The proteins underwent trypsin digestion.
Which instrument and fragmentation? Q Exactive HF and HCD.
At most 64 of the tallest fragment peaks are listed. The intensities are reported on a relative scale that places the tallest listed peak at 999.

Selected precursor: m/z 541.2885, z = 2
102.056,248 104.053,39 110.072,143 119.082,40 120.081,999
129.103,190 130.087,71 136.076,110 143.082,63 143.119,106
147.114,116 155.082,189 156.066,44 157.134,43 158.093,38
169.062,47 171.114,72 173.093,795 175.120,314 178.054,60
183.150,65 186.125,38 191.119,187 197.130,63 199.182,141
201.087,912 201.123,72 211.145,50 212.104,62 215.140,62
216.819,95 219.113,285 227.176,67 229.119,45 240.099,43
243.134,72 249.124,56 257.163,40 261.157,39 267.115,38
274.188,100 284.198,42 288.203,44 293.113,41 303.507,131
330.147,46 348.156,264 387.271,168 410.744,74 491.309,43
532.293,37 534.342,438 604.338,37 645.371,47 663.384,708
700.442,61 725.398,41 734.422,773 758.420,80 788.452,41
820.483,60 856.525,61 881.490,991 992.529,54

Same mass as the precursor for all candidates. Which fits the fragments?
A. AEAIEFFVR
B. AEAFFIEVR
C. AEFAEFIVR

AEFAEFIVR (C).

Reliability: very high, 99%
Interpreted peaks:
| m/z | ion |
|---|---|
| 102.056 | E immonium |
| 120.081 | F immonium |
| 158.093 | y1-NH3 |
| 173.093 | a2 |
| 175.120 | y1 |
| 191.119 | int FA-CO |
| 201.087 | b2 |
| 219.113 | int FA |
| 257.163 | y2-NH3 |
| 274.188 | y2 |
| 330.147 | b3-H2O |
| 348.156 | b3 |
| 387.271 | y3 |
| 534.342 | y4 |
| 645.371 | y5-H2O |
| 663.384 | y5 |
| 734.422 | y6 |
| 881.490 | y7 |
| 992.529 | y8-H2O |